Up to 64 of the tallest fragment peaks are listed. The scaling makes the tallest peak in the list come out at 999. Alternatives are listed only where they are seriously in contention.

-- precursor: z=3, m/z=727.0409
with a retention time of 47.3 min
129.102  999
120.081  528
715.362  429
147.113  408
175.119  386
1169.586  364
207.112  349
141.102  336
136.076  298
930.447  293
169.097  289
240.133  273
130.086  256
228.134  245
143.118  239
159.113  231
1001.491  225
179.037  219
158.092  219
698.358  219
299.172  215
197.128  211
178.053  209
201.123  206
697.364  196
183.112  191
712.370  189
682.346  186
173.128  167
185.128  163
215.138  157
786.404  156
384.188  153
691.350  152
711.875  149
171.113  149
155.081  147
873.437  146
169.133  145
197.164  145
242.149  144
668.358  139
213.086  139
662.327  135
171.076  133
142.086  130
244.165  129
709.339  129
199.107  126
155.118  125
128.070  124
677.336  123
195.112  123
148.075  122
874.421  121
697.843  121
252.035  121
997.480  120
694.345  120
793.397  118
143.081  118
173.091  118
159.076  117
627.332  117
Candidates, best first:
#1 GAVAVSAAPGSAAPAAGSAPAAAEEK (90%)
PTMs: none; Molecular formula: C92H151N27O34; Monoisotopic mass: 2178.0917 Da; Matched intensity: 36%; Bond coverage: 10 of 25; Taxon: Homo sapiens; Measured neutral mass: 2178.101 Da; Residues whose order the peaks leave open: G1-V3, V5-A8, P9-A13, P14-A15, P20-E25
Labelled peaks: 129.102: y1-H2O, 715.362: y7, 147.113: y1, 1169.586: y13, 930.447: y10, 240.133: int. AAP, 130.086: y1-NH3, 228.134: b3, 1001.491: y11, 299.172: b4, 697.364: y7-H2O, 786.404: y8, 384.188: int. PGSAA, 691.350: y16-NH3(2+), 873.437: y9, 242.149: int. AVA, 627.332: b8

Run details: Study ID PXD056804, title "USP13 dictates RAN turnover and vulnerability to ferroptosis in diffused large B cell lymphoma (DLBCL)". The sample was prepared from Homo sapiens. The study sought substrates of the deubiquitinase USP13, which is implicated in diffuse large B cell lymphoma. HEK293T cells were transfected with empty vector or a USP13 plasmid, and label-free LC-MS/MS was used to find proteins upregulated by USP13 overexpression and proteins co-immunoprecipitated with USP13. Two replicate runs per condition are included. Conditions of this sample: strain: HEK293T; material: cells; genotype: empty vector; medium: DMEM with 10% fetal bovine serum; time: 48 h after transfection. The proteins had been digested by trypsin. Spectra were acquired by HCD fragmentation; the instrument was Q Exactive.